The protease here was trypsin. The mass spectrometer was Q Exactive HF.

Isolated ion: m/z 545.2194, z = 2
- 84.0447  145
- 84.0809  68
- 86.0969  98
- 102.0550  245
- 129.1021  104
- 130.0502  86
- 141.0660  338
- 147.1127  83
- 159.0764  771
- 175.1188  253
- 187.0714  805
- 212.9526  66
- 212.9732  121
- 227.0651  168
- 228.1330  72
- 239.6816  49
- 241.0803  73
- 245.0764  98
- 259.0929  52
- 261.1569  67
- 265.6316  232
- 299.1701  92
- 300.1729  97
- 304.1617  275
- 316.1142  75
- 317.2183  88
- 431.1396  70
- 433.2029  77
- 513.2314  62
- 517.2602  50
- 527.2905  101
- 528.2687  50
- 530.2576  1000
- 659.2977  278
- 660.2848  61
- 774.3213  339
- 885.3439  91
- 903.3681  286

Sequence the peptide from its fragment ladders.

Charge 2+ and m/z 545.2194 put the neutral mass of the precursor at 1088.424 Da.

With water plus a proton (19.018) as the starting point, the y ladder from the C-terminus reads:
y1 175.1188: +156.1010 = R
y2 304.1617: +129.0429 = E
y3 433.2029: +129.0412 = E
y4 530.2576: +97.0547 = P
y5 659.2977: +129.0401 = E
y6 774.3213: +115.0236 = D
y7 903.3681: +129.0468 = E
From the last y ion to the whole peptide (MH+): 186.06 = a gap consistent with W, or A + D, or E + G

b series, reading in from the N-terminus, initial value a proton (1.007):
b? 187.0714: +186.0641 = a gap consistent with W, or A + D, or E + G
b? 316.1142: +129.0428 = E
b? 431.1396: +115.0254 = D

Partial sequence: [186.0641 Da]EDEPEER.

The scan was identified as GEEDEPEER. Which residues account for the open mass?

GE accounts for the 186.0641 gap (calc. 186.064).
Calculated mass 1088.426 Da; observed 1088.424 Da.

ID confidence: 99%
Matched peaks:
| m/z | ion |
|---|---|
| 175.1188 | y1 +R |
| 304.1617 | y2 +E |
| 433.2029 | y3 +E |
| 530.2576 | y4 +P |
| 265.6316 | y4++ |
| 659.2977 | y5 +E |
| 774.3213 | y6 +D |
| 903.3681 | y7 +E |
| 187.0714 | b2 +GE |
| 316.1142 | b3 +E |
| 431.1396 | b4 +D |
| 513.2314 | y4-NH3 |
| 159.0764 | a2 |
| 227.0651 | internal ED-H2O |
| 241.0803 | internal EE-H2O |
| 245.0764 | internal ED |
| 259.0929 | internal EE |
| 84.0447 | imm E-H2O |
| 102.0550 | imm E |